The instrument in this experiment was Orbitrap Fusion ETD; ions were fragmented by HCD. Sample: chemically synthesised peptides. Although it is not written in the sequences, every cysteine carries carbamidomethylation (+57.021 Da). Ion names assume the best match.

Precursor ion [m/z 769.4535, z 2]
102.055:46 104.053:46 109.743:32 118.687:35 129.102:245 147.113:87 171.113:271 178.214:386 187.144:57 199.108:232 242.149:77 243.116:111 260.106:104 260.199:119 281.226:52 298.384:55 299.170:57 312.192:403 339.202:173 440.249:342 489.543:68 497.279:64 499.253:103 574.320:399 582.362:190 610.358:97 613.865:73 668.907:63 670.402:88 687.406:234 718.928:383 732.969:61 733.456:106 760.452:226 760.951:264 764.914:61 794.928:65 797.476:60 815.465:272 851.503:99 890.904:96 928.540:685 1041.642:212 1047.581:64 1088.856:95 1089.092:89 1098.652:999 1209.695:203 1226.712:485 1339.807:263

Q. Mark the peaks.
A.
147.113	y1 +K
260.199	y2 +L
574.320	y5 +GQE
687.406	y6 +L
815.465	y7 +Q
928.540	y8 +L
1041.642	y9 +I
1098.652	y10 +G
1226.712	y11 +Q
613.865	y11(2+)
1339.807	y12 +L
670.402	y12(2+)
718.928	y13(2+) +P
199.108	b2 +TP
312.192	b3 +L
440.249	b4 +Q
497.279	b5 +G
610.358	b6 +I
851.503	b8 +LQ
129.102	y1-18
1209.695	y11-17
171.113	a2
582.362	a6
760.452	parent-18(2+)
760.951	parent-17(2+)
242.149	internal LQ
299.170	internal LQG
339.202	internal PLQ
102.055	immonium E

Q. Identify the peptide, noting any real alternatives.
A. TPLQGILQLGQELK [99%]